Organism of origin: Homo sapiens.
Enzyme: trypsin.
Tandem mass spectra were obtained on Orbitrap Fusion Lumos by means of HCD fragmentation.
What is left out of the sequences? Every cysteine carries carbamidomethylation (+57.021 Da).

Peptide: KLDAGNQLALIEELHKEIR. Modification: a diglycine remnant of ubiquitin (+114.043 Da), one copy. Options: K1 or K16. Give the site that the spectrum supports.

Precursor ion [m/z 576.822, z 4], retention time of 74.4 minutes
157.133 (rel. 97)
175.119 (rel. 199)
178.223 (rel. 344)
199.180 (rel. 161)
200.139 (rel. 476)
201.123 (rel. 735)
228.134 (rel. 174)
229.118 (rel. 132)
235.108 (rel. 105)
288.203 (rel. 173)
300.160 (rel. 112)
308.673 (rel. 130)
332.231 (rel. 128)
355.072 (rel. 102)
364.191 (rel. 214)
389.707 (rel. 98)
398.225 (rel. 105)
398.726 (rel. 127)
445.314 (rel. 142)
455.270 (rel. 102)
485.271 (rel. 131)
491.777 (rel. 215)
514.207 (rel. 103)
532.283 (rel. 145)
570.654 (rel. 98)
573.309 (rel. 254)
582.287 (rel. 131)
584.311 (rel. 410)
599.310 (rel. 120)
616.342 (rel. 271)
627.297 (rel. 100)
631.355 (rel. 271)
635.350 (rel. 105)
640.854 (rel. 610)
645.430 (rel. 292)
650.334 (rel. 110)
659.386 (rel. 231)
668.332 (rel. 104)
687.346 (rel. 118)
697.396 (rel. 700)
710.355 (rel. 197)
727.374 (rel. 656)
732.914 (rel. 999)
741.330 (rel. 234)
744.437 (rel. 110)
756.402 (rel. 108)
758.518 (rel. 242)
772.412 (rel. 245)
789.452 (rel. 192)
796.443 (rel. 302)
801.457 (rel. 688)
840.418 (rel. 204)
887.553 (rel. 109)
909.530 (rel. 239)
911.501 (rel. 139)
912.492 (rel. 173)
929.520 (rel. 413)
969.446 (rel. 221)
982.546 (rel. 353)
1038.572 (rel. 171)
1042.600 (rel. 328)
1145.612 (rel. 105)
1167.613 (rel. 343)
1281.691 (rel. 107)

When tested against y10(2+) at 697.396, b7 at 727.374 and y11(2+) at 732.914, the placement at K16 holds and the placement at K1 does not. The site of modification is K16; the peptide is KLDAGNQLALIEELHK(+114.04)EIR.

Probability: 0.99
What each peak is: 175.119 = y1 | 201.123 = int LD-CO | 229.118 = int LD | 288.203 = y2 | 300.160 = b6(2+) | 364.191 = b7(2+) | 398.726 = y5(2+) | 455.270 = y6(2+) | 485.271 = b5 | 582.287 = b6-NH3 | 584.311 = y8(2+) | 599.310 = b6 | 640.854 = y9(2+) | 659.386 = y4 | 697.396 = y10(2+) | 710.355 = b7-NH3 | 727.374 = b7 | 732.914 = y11(2+) | 789.452 = y12(2+) | 796.443 = y5 | 909.530 = y6 | 911.501 = b9 | 1038.572 = y7 | 1167.613 = y8